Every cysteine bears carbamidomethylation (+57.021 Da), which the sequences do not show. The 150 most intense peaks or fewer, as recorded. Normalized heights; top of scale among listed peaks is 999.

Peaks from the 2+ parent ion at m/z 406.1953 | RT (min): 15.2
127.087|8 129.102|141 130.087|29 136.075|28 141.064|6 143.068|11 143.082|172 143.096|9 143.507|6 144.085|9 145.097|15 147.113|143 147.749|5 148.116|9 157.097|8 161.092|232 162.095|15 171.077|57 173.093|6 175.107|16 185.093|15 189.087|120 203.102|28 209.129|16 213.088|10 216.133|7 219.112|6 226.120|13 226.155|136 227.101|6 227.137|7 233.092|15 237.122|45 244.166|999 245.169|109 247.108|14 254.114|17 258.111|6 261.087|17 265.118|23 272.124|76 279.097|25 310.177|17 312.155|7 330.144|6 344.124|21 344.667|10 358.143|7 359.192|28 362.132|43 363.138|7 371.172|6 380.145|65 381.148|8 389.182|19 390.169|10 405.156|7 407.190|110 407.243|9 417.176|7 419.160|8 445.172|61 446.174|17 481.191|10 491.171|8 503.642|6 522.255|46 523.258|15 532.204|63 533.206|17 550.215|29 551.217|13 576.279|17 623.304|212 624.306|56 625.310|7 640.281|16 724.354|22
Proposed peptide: STTYDPK 99%
Modified residues: none
Chemical formula: C35H54N8O14
Theoretical neutral mass: 810.3759 Da
Precursor mass error: +0.1 ppm
Explained intensity: 78%
Cleavages seen: 6 of 6
Annotation: 244.166 y2, 161.092 a2, 623.304 y5, 147.113 y1, 129.102 y1-H2O, 226.155 y2-H2O, 189.087 b2, 245.169 y2 isotope, 272.124 b3-H2O, 380.145 TYD internal, 171.077 b2-H2O, 624.306 y5 isotope, 522.255 y4, 237.122 TY-CO internal, 362.132 TYD-H2O internal, 130.087 y1-NH3, 550.215 b5-H2O, 359.192 y3, 203.102 TT internal, 136.075 Imm-Y, 279.097 YD internal, 265.118 TY internal, 724.354 y6, 175.107 TT-CO internal, 162.095 a2 isotope, 185.093 DP-CO internal, 523.258 y4 isotope, 247.108 TY-H2O internal, 551.217 b5-H2O isotope, 213.088 DP internal, 481.191 TTYD internal, 148.116 y1 isotope, 381.148 TYD internal isotope, 363.138 TYD-H2O internal isotope, 312.155 y5 2+, 227.137 y2-NH3, 625.310 y5 2nd isotope

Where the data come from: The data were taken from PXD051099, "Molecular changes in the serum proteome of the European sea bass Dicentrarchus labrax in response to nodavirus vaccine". Species of origin: Dicentrarchus labrax. The enzyme used for digestion was trypsin. The instrument was Orbitrap Exploris 480.